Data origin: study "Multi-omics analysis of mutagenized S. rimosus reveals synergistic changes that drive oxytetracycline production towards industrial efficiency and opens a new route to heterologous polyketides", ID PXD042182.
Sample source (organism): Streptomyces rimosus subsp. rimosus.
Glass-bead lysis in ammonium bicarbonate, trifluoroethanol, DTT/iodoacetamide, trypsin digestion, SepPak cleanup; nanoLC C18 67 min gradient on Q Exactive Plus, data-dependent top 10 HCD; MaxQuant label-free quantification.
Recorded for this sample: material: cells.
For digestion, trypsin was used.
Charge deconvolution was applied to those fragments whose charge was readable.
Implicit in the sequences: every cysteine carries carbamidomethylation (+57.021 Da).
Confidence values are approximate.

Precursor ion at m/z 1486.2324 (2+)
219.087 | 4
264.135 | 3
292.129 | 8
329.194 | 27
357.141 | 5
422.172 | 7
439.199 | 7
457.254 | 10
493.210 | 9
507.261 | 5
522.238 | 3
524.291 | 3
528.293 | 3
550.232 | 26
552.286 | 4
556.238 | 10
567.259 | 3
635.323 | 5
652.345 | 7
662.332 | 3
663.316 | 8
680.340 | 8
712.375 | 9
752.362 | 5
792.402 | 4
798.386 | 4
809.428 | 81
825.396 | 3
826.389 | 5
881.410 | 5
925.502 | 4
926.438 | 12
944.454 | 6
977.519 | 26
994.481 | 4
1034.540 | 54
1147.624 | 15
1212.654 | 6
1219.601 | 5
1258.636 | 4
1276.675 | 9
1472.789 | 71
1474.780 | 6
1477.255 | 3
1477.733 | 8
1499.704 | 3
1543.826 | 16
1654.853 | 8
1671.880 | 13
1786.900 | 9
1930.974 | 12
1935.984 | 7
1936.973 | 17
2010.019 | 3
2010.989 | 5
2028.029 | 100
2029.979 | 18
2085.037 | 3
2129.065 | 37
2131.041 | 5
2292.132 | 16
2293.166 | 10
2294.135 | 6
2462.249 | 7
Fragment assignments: [(264.135, "a2"), (292.129, "b2"), (329.194, "y3"), (357.141, "int PGSD"), (422.172, "b3-NH3"), (439.199, "b3"), (457.254, "y4"), (493.210, "b4-NH3"), (528.293, "y5"), (550.232, "b5-NH3"), (556.238, "int PGSDQA"), (567.259, "b5"), (652.345, "a6"), (662.332, "b6-H2O"), (663.316, "b6-NH3"), (680.340, "b6"), (712.375, "y7"), (792.402, "y8-NH3"), (809.428, "y8"), (825.396, "b7-H2O"), (826.389, "b7-NH3"), (926.438, "b8-H2O"), (944.454, "b8"), (977.519, "y10"), (1034.540, "y11"), (1147.624, "y12"), (1276.675, "y13"), (1472.789, "y15"), (1477.733, "precursor-NH3++"), (1543.826, "y16"), (1654.853, "y17-NH3"), (1671.880, "y17"), (1786.900, "y18"), (1930.974, "y20"), (2010.019, "y21-H2O"), (2010.989, "y21-NH3"), (2028.029, "y21"), (2129.065, "y22"), (2292.132, "y23"), (2462.249, "y25")]
Proposed peptide: QYFAGLYTPGSDQAPVELGPAPPSAQPGR
Probability: 99%
PTMs: none
Monoisotopic mass: 2970.4512 Da
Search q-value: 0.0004
Precursor neutral mass: 2970.450 Da
Order taken from the database: Q1-Y2, G10-S11, P15-V16, P20-A21, P23-S24, P27-R29